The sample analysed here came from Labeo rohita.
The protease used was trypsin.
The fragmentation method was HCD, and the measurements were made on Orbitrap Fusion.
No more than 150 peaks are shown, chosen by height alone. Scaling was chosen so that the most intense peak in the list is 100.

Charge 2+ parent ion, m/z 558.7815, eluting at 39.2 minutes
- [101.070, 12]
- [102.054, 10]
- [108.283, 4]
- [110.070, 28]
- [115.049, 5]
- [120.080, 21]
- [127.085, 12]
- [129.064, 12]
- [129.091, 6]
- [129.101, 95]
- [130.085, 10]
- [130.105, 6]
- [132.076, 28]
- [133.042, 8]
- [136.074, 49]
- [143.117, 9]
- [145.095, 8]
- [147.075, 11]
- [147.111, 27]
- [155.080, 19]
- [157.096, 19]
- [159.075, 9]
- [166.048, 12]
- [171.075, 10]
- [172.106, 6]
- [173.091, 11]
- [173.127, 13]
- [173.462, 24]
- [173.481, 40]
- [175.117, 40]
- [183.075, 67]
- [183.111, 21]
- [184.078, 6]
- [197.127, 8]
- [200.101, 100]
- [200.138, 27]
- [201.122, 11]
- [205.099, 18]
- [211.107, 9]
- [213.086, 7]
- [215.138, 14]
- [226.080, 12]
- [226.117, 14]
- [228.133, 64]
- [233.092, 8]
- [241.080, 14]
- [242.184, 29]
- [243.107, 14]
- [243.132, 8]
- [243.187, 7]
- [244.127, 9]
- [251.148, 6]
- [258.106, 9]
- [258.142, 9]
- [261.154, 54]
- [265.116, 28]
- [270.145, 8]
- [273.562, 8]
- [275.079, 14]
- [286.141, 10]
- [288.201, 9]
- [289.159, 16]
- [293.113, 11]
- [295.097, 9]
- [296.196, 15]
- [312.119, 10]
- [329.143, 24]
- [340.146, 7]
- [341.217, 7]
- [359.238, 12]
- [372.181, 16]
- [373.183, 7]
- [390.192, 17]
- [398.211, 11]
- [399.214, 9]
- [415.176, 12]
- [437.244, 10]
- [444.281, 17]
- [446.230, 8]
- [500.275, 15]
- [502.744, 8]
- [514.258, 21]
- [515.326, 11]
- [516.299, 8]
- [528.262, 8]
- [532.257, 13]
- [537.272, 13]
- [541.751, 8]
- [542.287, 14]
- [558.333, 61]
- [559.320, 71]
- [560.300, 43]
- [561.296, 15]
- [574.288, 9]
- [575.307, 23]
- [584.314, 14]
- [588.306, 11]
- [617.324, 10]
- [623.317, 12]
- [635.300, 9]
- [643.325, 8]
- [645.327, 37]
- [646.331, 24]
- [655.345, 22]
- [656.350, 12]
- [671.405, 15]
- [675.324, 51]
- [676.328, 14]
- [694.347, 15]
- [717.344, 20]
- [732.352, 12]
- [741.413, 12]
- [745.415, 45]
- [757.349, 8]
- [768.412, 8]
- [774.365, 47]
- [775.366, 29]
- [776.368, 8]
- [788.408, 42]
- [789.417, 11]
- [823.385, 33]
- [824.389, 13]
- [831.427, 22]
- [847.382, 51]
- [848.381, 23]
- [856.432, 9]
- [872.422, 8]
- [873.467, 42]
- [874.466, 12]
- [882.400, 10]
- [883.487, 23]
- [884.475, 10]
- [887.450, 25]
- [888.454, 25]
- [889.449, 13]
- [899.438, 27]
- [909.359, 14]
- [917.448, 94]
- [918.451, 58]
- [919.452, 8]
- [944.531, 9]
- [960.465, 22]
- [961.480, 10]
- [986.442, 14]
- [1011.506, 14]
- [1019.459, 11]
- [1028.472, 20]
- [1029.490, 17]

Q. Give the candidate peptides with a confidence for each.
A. AQELDGLENK
Assignment confidence: secure, 99%

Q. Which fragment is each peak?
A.
* 147.111 = y1+
* 261.154 = y2+
* 390.192 = y3+
* 675.324 = y6+
* 788.408 = y7+
* 917.448 = y8+
* 200.101 = b2+
* 329.143 = b3+
* 129.101 = y1-H2O+
* 130.085 = y1-NH3+
* 244.127 = y2-NH3+
* 372.181 = y3-H2O+
* 542.287 = y5-H2O+
* 899.438 = y8-H2O+
* 1028.472 = y9-NH3+
* 183.075 = b2-NH3+
* 312.119 = b3-NH3+
* 172.106 = a2+
* 415.176 = int(ELDG)
* 101.070 = imm. Q
* 102.054 = imm. E
* 130.105 = y1-H2O+ M+1
* 184.078 = b2-NH3+ M+1
* 373.183 = y3-H2O+ M+1
* 676.328 = y6+ M+1
* 789.417 = y7+ M+1
* 918.451 = y8+ M+1
* 919.452 = y8+ M+2

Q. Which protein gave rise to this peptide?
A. Laminin subunit beta-1-like protein (ROHU_033582, A0A498LCJ8), residues 1939 to 1948 (shared; other genes: 1).